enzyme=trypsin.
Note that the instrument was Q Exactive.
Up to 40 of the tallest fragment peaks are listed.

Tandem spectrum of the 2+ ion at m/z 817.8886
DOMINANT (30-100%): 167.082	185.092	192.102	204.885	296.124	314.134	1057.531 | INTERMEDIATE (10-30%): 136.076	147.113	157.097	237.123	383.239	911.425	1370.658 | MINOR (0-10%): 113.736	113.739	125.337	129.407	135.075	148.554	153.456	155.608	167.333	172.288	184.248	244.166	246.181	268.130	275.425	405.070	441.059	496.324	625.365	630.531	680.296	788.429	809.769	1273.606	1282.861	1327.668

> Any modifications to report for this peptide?
No modification to report.

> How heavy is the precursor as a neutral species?
1633.763 Da, the result of (m/z minus 1.00728) times 2.

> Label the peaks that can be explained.
147.113 → y1
246.181 → y2
383.239 → y3
496.324 → y4
625.365 → y5
788.429 → y6
1057.531 → y9
1273.606 → y11
1370.658 → y12
237.123 → a2
296.124 → internal-PSE-H2O
314.134 → internal-PSE
136.076 → immonium Y

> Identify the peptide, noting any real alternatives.
YTPSEPGDYEIHVK
Assignment confidence: near certain, 99%